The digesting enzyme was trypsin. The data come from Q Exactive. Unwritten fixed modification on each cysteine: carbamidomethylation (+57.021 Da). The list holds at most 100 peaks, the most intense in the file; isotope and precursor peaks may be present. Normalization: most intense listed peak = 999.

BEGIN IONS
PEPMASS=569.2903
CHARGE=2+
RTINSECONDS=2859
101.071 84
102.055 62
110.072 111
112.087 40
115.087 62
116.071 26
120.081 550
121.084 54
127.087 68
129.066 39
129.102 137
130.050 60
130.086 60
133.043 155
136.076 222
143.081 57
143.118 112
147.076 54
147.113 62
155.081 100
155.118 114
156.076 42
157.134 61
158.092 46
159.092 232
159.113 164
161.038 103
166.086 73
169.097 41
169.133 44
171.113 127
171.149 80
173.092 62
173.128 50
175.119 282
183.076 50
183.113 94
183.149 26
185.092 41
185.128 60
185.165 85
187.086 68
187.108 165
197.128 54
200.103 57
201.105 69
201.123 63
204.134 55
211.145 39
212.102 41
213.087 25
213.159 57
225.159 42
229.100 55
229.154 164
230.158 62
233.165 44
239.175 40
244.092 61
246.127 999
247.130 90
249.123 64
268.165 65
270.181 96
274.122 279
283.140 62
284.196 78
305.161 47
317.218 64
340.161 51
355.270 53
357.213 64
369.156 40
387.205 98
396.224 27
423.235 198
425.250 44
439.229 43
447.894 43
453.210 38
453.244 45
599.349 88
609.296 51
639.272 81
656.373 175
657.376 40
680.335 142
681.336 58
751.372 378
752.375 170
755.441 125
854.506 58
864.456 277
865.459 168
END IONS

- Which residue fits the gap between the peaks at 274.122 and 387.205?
  With a residue mass of 113.084, leucine or isoleucine (L/I) matches the gap of 113.083.

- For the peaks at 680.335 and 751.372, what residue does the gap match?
  The residue matching the gap of 71.037 is alanine (A), residue mass 71.037.

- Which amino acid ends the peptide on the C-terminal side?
  Arginine [R].

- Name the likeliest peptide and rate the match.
  CLIAAADTFR
P(correct): 99%
Other possibilities: none

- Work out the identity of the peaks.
  112.087 → imm(R-NH3)
120.081 → imm(F)
121.084 → imm(F) isotope
133.043 → a(1)
158.092 → y(1)-NH3
175.119 → y(1)
246.127 → a(2)
247.130 → a(2) isotope
274.122 → b(2)
305.161 → y(2)-NH3
387.205 → b(3)
423.235 → y(3)
609.296 → y(5)
680.335 → y(6)
681.336 → y(6) isotope
751.372 → y(7)
752.375 → y(7) isotope
864.456 → y(8)
865.459 → y(8) isotope
Apparently also in the isolation window: IGIVVGPGGAIGK, 2+, precursor 569.35. Ions: y(1) 147.113, b(2) 171.113, y(2) 204.134, b(3) 284.196, y(3) 317.218, y(7) 599.349, y(8) 656.373, y(9) 755.441, y(10) 854.506